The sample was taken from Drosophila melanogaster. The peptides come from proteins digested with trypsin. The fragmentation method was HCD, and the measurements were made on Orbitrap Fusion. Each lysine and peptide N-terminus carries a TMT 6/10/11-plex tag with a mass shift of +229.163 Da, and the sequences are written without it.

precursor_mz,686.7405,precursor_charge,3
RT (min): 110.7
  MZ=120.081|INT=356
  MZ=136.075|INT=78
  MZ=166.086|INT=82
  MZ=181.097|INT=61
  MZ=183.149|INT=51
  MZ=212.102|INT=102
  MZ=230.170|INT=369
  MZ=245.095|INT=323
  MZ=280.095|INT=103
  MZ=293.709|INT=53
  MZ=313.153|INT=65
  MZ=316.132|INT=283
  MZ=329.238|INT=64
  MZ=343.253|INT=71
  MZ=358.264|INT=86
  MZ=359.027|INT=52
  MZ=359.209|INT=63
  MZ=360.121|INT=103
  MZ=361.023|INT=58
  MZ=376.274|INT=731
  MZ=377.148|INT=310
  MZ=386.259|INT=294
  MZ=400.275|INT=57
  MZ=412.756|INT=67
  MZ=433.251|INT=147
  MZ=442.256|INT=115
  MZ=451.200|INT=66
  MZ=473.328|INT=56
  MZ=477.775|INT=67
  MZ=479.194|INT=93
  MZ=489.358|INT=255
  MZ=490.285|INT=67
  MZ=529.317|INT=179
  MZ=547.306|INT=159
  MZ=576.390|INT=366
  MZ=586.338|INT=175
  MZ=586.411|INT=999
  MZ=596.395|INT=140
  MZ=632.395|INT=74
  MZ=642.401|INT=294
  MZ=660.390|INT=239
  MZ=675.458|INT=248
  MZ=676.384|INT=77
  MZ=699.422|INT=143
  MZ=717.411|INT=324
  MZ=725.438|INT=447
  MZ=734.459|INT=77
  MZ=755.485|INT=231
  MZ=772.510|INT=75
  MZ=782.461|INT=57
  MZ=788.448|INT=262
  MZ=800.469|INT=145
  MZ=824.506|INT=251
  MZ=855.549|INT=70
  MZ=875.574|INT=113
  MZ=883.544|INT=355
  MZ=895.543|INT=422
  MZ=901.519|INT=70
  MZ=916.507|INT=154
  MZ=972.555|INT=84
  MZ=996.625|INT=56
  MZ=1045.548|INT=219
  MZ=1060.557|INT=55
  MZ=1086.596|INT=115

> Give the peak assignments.
136.075 [imm Y] | 230.170 [cleaved tag] | 293.709 [y3(2+)] | 316.132 [internal-APM[Oxidation]] | 358.264 [a2] | 376.274 [y1] | 386.259 [b2] | 479.194 [internal-PM[Oxidation]AY] | 489.358 [y2] | 586.411 [y3] | 596.395 [b4] | 725.438 [b5] | 788.448 [y12(2+)] | 824.506 [b6] | 895.543 [b7]

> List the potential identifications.
GVPIEVAPM[Oxidation]AYVPIK (firm, 99%)

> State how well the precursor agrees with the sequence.
The error is -0.2 ppm relative to the theoretical m/z of 686.7406.